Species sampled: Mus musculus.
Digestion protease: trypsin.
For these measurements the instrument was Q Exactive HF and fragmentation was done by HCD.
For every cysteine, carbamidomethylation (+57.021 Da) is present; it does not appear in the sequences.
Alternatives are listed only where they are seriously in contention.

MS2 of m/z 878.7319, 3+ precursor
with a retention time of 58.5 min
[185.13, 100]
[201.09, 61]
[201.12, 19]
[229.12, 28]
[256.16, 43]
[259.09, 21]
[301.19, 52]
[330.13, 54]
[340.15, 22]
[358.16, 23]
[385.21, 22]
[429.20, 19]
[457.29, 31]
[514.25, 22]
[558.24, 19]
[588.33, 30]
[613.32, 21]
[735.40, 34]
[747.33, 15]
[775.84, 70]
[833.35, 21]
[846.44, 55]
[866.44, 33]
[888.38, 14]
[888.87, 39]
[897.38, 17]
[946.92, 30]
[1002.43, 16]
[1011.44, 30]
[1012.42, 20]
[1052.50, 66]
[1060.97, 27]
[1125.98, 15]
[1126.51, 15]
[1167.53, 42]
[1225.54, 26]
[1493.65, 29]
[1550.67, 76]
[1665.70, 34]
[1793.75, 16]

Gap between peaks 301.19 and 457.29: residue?
Between the peaks lies a gap of 156.10, matching arginine (R), for which the residue mass is 156.10.

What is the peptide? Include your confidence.
1. ALAEEVEVQDGPNDDGEMFMRPGK 99%

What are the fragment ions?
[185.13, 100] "b2+"
[201.09, 61] "internal AE"
[201.12, 19] "internal EV-CO"
[229.12, 28] "internal EV"
[256.16, 43] "b3+"
[259.09, 21] "internal EE"
[301.19, 52] "y3+"
[330.13, 54] "internal AEE"
[340.15, 22] "internal EEV-H2O"
[358.16, 23] "internal EEV"
[385.21, 22] "b4+"
[429.20, 19] "internal AEEV"
[457.29, 31] "y4+"
[514.25, 22] "b5+"
[558.24, 19] "?"
[588.33, 30] "y5+"
[613.32, 21] "b6+"
[735.40, 34] "y6+"
[747.33, 15] "y13++"
[775.84, 70] "y14++"
[833.35, 21] "y15++"
[846.44, 55] "?"
[866.44, 33] "y7+"
[888.38, 14] "y16-H2O++"
[888.87, 39] "y16-NH3++"
[897.38, 17] "y16++"
[946.92, 30] "y17++"
[1002.43, 16] "y18-H2O++"
[1011.44, 30] "y18++"
[1012.42, 20] "?"
[1052.50, 66] "y9+"
[1060.97, 27] "y19++"
[1125.98, 15] "?"
[1126.51, 15] "?"
[1167.53, 42] "y10+"
[1225.54, 26] "y22++"
[1493.65, 29] "y13+"
[1550.67, 76] "y14+"
[1665.70, 34] "y15+"
[1793.75, 16] "y16+"

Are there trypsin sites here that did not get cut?
Missed sites: 0.

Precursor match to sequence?
The m/z calculates to 878.7319, so the error is 0.0 ppm.

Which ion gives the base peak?
You are looking at b2+ at m/z 185.13, which corresponds to the first 2 residues (AL), charge 1+.

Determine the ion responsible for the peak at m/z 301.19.
m/z 301.19 is due to y3+, that is, the last 3 residues (PGK), charge 1+.